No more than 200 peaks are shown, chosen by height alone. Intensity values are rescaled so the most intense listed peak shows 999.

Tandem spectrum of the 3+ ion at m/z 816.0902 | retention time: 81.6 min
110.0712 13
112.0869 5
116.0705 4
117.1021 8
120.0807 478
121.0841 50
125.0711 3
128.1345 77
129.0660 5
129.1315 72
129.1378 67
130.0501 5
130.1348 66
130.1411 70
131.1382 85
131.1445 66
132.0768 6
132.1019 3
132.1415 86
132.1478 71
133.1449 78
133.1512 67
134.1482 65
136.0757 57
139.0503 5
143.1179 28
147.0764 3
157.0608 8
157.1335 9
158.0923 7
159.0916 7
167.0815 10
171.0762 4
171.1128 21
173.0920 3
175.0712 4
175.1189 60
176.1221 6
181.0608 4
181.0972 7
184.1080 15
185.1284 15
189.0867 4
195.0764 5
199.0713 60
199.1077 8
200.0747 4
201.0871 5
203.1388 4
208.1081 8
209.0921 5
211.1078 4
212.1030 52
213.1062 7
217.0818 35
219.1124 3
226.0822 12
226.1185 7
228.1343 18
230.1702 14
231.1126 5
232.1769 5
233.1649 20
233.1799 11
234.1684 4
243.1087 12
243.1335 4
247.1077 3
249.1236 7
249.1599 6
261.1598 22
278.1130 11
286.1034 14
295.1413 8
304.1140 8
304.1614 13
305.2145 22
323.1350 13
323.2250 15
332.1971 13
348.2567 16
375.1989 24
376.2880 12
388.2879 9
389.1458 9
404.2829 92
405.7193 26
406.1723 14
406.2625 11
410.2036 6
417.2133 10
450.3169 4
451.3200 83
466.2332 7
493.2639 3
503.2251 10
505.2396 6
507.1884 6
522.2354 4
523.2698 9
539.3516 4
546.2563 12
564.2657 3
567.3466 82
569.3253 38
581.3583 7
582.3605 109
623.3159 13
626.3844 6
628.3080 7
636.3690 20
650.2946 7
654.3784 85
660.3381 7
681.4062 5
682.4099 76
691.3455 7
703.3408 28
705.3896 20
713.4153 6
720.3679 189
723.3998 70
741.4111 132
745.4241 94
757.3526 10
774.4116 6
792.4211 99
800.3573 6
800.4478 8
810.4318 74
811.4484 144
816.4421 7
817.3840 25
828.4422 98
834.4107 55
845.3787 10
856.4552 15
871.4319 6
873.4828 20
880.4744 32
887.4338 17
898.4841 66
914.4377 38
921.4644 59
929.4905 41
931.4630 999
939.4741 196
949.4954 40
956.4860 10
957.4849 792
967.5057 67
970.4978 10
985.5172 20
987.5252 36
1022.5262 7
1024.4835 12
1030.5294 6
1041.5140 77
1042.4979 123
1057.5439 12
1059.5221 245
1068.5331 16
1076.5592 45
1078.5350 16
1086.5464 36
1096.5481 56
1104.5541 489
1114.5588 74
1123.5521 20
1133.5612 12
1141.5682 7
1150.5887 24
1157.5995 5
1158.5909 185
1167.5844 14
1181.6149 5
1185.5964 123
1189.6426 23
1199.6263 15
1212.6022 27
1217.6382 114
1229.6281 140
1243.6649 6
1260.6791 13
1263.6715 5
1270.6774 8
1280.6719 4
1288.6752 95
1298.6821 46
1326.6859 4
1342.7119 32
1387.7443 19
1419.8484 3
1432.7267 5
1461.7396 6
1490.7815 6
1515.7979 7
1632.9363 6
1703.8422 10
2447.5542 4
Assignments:
175.1189	y1+ +R
304.1614	y2+ +E
375.1989	y3+ +A
623.3159	y5+ +TF
720.3679	y6+ +P
834.4107	y7+ +N
931.4630	y8+ +P
466.2332	y8++
1059.5221	y9+ +Q
1158.5909	y10+ +V
1229.6281	y11+ +A
1342.7119	y12+ +L
404.2829	b1+ +(tmtpro)-V
567.3466	b2+ +Y
654.3784	b3+ +S
741.4111	b4+ +S
828.4422	b5+ +S
957.4849	b6+ +E
1104.5541	b7+ +F
1217.6382	b8+ +L
1288.6752	b9+ +A
1387.7443	b10+ +V
1515.7979	b11+ +Q
158.0923	y1-NH3+
505.2396	y4-NH3+
703.3408	y6-NH3+
914.4377	y8-NH3+
1041.5140	y9-H2O+
1042.4979	y9-NH3+
1141.5682	y10-NH3+
1212.6022	y11-NH3+
636.3690	b3-H2O+
723.3998	b4-H2O+
810.4318	b5-H2O+
939.4741	b6-H2O+
1086.5464	b7-H2O+
1199.6263	b8-H2O+
376.2880	a1+
539.3516	a2+
626.3844	a3+
713.4153	a4+
800.4478	a5+
929.4905	a6+
1076.5592	a7+
1189.6426	a8+
1260.6791	a9+
143.1179	int(AV-CO)
147.0764	int(SS-CO)
157.0608	int(SS-H2O)
157.1335	int(LA-CO)
171.1128	int(AV)
173.0920	int(AE-CO)
175.0712	int(SS)
181.0972	int(PT-H2O)
184.1080	int(PN-CO)
185.1284	int(LA)
189.0867	int(SE-CO)
199.0713	int(SE-H2O)
199.1077	int(PT)
201.0871	int(AE)
212.1030	int(PN)
217.0818	int(SE)
219.1124	int(FA)
226.1185	int(QP)
228.1343	int(VQ)
231.1126	int(TF-H2O)
233.1649	int(FL-CO)
249.1236	int(TF)
261.1598	int(FL)
286.1034	int(SSE-H2O)
304.1140	int(SSE)
332.1971	int(FLA)
410.2036	int(PNPT)
417.2133	int(PTFA)
546.2563	int(PTFAE)
628.3080	int(PNPTFA)
112.0869	Imm-R-NH3
120.0807	Imm-F
136.0757	Imm-Y
305.2145	cleaved tag
128.1345	reporter ion
129.1315	reporter ion
129.1378	reporter ion
130.1348	reporter ion
130.1411	reporter ion
131.1382	reporter ion
131.1445	reporter ion
132.1415	reporter ion
132.1478	reporter ion
133.1449	reporter ion
133.1512	reporter ion
134.1482	reporter ion
121.0841	Imm-F isotope
176.1221	y1+ isotope
200.0747	int(SE-H2O) isotope
213.1062	int(PN) isotope
234.1684	int(FL-CO) isotope
Candidates:
* (tmtpro)-VYSSSEFLAVQPNPTFAER - confident, 99%
Calculated mass: 2445.2501 Da | Bonds covered: 17 of 18 | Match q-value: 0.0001 | Protein match: non-specific serine/threonine protein kinase (Mast3, A0A8I6A5R8) | Protein positions: 738-756 | Precursor neutral mass: 2445.249 Da | Order taken from the database: T15-F16

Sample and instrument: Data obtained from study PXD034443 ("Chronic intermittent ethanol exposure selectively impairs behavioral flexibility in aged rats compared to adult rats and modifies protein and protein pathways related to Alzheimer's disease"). The sample was taken from Rattus norvegicus. Peptides were produced with trypsin as the protease. Run on Q Exactive HF.